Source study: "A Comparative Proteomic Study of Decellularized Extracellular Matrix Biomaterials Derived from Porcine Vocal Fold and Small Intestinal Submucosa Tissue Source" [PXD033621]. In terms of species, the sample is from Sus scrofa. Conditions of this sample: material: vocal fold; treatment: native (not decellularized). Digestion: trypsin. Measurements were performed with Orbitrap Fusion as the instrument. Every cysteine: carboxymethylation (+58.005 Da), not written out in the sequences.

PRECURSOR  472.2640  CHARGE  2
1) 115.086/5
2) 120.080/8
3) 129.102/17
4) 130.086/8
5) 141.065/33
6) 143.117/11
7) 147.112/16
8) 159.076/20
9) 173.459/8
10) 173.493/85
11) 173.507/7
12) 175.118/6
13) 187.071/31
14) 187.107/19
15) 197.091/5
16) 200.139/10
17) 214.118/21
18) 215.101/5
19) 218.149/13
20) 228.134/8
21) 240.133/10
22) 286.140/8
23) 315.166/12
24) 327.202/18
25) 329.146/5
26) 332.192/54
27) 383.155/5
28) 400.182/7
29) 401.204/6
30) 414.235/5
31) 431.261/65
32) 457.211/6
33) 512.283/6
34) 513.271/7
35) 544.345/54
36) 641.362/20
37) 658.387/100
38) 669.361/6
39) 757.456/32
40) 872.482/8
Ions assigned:
y1-H2O: 129.102
y1-NH3: 130.086
y1: 147.112
a2: 159.076
b2: 187.071
int DV-CO: 187.107
y2-H2O: 200.139
int VN: 214.118
int DV: 215.101
y2: 218.149
int NL: 228.134
b3: 286.140
y3-NH3: 315.166
int VNL: 327.202
int DVN: 329.146
y3: 332.192
b4-NH3: 383.155
b4: 400.182
y4-NH3: 414.235
y4: 431.261
b5: 513.271
y5: 544.345
y6-NH3: 641.362
y6: 658.387
y7: 757.456
y8: 872.482
Match: ADVNLVNAK, 0.99
Mods: none | Elemental formula: C40H70N12O14 | Mass error: +0.0 ppm | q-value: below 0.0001 | Order not fixed by the main ion series: none